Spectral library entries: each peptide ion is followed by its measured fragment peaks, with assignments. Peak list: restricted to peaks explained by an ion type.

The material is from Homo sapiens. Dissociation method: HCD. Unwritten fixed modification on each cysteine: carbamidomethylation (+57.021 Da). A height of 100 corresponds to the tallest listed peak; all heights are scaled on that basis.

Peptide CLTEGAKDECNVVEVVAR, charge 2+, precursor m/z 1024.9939
246.126;40 a2
246.155;19 y2
274.121;24 b2
345.222;27 y3
357.158;16 b3-H2O
359.155;8 internal-TEGA
375.169;24 b3
444.291;23 y4
573.333;32 y5
614.260;8 b6-H2O
632.267;19 b6
672.399;19 y6
744.870;8 y13(2+)
773.386;23 y14(2+)
837.909;18 y15(2+)
875.379;16 b8
885.511;9 y8
888.432;68 y16(2+)
1004.439;8 b9
1015.985;42 precursor-H2O(2+)
1016.476;100 precursor-NH3(2+)
1045.554;29 y9
1174.596;52 y10
1289.611;79 y11
1417.713;52 y12
1488.752;17 y13
1545.762;43 y14
1674.811;9 y15
1775.846;18 y16
Confidence: secure, 99%

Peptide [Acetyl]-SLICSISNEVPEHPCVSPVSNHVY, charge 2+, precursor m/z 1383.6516
225.123;10 b2-H2O
243.134;10 b2
356.218;38 b3
418.206;8 y3
516.252;11 b4
585.271;10 b5-H2O
603.279;10 b5
619.283;10 y5
698.352;36 b6-H2O
716.367;11 b6
803.388;9 b7
815.392;14 y7
902.431;13 y8
1025.972;11 y18(2+)
1046.479;54 b9
1243.578;17 b22(2+)
1258.586;51 y11
1293.115;18 b23(2+)
1374.640;11 precursor-H2O(2+)
1375.137;25 precursor-NH3(2+)
1395.649;11 y12
1508.721;14 b13
1604.734;9 y14-NH3
1621.740;100 y14
1849.862;9 y16
1951.895;10 b17
2050.939;13 y18
2147.989;9 b19
Confidence: secure, 99%